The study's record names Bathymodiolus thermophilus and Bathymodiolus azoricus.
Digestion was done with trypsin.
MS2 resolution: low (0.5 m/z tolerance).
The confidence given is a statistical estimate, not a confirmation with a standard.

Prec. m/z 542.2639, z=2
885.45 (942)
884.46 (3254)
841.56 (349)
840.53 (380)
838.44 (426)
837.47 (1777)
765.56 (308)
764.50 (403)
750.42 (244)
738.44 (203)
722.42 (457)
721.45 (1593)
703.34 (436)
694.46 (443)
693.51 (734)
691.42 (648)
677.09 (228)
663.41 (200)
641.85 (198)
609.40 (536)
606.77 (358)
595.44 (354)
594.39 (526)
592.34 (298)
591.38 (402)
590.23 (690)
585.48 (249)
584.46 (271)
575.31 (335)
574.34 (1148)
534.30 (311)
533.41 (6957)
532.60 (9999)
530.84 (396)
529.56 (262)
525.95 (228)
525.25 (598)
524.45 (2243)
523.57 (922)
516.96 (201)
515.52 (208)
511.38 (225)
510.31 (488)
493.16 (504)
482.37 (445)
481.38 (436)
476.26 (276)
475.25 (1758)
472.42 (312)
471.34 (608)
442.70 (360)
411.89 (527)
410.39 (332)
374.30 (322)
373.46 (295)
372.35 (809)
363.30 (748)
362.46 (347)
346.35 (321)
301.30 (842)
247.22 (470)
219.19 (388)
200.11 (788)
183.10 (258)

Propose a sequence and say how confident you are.
AQYFVENGR
ID confidence: 99%

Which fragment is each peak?
- y4, 475.25
- y5, 574.34
- y6, 721.45
- y7, 884.46
- b2, 200.11
- b3, 363.30
- b4, 510.31
- b5, 609.40
- b6, 738.44
- b2-NH3, 183.10
- y4 iso1, 476.26
- b4 iso1, 511.38
- y5 iso1, 575.31
- y6 iso1, 722.42
- y7 iso1, 885.45

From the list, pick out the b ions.
b2, b3, b4, b5 and b6.

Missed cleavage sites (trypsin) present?
No missed cleavages.

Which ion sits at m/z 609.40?
m/z 609.40 is assigned as b5, that is, the first 5 residues (AQYFV), charge 1+.